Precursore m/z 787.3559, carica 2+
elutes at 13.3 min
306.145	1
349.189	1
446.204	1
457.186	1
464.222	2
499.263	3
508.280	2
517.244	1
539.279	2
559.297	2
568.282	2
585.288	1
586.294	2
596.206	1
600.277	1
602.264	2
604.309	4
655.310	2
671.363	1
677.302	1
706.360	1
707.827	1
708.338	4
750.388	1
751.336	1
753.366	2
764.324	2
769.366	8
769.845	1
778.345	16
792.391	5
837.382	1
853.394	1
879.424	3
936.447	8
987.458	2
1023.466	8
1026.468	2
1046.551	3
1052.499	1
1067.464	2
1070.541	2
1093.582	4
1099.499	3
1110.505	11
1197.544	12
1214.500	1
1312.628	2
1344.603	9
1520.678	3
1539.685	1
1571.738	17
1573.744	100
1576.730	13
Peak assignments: int SAF = 306.145, b5-H2O = 446.204, b5 = 464.222, y6-H2O = 586.294, y6 = 604.309, b9-H2O = 764.324, y8 = 792.391, y9 = 879.424, y10 = 936.447, y12 = 1110.505, y13 = 1197.544, y14 = 1344.603
Peptide: ASAFSSSGSSTGSLDGR
ID confidence: 0.99
Modifications: none
Theoretical neutral mass: 1572.7016 Da
Matched intensity: 21%
Precursor neutral mass: 1572.697 Da

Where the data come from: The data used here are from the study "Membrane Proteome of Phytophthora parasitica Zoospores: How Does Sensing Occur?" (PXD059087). Biological source: Phytophthora nicotianae. The sample: material: zoospore flagella membrane fraction; time: zoospore stage; medium: V8 liquid medium, then 2% water agar for 7 days, zoospores released in water; extract: membrane-enriched (Mem-PER), SDS-PAGE gel band in-gel tryptic digest. Protease used: trypsin. These spectra were measured on timsTOF Pro.